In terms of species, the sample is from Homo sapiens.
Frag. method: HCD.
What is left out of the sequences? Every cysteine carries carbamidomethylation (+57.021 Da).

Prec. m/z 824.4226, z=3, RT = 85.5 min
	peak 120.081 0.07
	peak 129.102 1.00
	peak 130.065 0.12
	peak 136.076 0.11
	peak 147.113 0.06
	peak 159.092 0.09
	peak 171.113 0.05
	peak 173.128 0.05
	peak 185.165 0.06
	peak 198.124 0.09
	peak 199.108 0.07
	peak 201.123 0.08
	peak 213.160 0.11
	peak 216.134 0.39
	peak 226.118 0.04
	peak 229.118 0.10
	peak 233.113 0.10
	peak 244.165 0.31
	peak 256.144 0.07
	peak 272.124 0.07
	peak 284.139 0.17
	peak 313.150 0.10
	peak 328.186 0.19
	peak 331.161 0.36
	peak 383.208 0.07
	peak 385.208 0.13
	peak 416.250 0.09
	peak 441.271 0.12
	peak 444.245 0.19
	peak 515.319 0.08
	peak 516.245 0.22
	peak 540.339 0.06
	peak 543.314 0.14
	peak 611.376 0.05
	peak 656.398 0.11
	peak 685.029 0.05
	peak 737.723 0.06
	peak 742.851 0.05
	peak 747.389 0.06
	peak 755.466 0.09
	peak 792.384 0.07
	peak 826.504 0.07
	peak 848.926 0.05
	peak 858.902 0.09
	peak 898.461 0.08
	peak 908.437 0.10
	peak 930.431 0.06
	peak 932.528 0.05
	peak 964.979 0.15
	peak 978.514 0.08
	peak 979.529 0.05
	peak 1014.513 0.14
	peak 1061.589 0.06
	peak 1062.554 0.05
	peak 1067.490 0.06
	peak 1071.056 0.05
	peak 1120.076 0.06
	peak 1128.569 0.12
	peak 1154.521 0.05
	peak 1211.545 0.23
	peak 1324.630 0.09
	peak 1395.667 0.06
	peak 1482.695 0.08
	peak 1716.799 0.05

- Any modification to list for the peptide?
  No, none.

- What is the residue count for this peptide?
  22 residues long.

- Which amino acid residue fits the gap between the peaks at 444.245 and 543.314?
  Peak-to-peak difference 99.069; matches valine (V), residue mass 99.068.

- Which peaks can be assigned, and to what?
  - immonium Y, 136.08
- immonium W, 159.09
- int VA, 171.11
- int IV-CO, 185.17
- b2-H2O, 198.12
- b2-NH3, 199.11
- int DI-CO, 201.12
- int IV, 213.16
- b2, 216.13
- int DI, 229.12
- y2, 233.11
- int PW-CO, 256.14
- int PW, 284.14
- b3-H2O, 313.15
- int DIV, 328.19
- b3, 331.16
- int PWV, 383.21
- a4, 416.25
- int DIVL, 441.27
- b4, 444.25
- a5, 515.32
- y4, 516.25
- b5, 543.31
- b6, 656.40
- b7, 755.47
- b8, 826.50
- y15²⁺, 858.90
- y16²⁺, 908.44
- y7, 930.43
- y17²⁺, 964.98
- b18²⁺, 978.51
- y18²⁺, 1014.51
- y8, 1067.49
- y19²⁺, 1071.06
- b20²⁺, 1120.08
- y20²⁺, 1128.57
- y9, 1154.52
- y10, 1211.55
- y11, 1324.63
- y12, 1395.67
- y13, 1482.70
- y15, 1716.80

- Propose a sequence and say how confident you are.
  * SKDIVLVAYSALGSHREEPWVD [confident, 99%]

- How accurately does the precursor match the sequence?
  Error in ppm: -1.3 (calculated m/z 824.4237).

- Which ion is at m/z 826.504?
  m/z 826.504 is due to b8, that is, the first 8 residues (SKDIVLVA), charge 1+.